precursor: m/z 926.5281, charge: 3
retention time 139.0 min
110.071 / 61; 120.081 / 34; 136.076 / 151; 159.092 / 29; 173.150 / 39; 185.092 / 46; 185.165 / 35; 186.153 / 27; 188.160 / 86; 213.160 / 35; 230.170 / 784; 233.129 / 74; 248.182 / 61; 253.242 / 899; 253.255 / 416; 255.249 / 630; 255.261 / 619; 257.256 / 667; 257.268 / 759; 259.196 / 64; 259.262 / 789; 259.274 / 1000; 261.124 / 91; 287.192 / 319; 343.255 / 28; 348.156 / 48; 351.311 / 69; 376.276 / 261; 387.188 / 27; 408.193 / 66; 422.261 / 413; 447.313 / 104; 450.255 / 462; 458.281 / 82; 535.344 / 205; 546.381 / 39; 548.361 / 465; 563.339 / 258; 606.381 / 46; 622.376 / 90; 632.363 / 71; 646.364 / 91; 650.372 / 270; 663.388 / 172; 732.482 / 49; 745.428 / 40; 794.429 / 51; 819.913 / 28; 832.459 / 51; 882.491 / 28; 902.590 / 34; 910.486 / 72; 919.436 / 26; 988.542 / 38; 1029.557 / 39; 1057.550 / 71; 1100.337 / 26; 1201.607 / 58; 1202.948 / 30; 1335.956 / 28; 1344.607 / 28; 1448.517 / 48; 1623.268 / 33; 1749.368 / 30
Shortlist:
1. [+229.1629]-LDTSVSVGWNK[+229.1629]DDAVSVAVK[+229.1629]: fairly confident, 90%
Mods: a TMT 6/10/11-plex tag on the N-terminus, a TMT 6/10/11-plex tag on K11 and a TMT 6/10/11-plex tag on K20
Chemical formula: C115[13C]12H208N27[15N]3O38
Calculated mass: 2776.5579 Da
Error: +1.6 ppm
Matched intensity: 13%
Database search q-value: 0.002
Protein: Vitellogenin domain-containing protein (MGAL_10B068583, A0A8B6DJL7)
Location: 1485-1504
Species: Mytilus galloprovincialis
Stretches of unproven order: T3-S4, V7-G8, W9-D13, A14-V15, S16-V17, A18-V19
Labelled peaks:
159.092,immonium W
230.170,tag ion
343.255,b1
376.276,y1
458.281,b2
546.381,y3
646.364,b4
732.482,y5
745.428,b5
832.459,b6
902.590,y7
988.542,b8

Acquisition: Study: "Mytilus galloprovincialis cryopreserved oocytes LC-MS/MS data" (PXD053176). This one is from Mytilus galloprovincialis. Conditions of this sample: material: oocytes; multiplexed conditions: seawater control, DMSO 1.5 M, ethylene glycol 1.5 M, each cryoprotectant with flash freezing or monitored slow freezing; fraction: 6. Enzyme: trypsin. Run on LTQ Orbitrap Elite.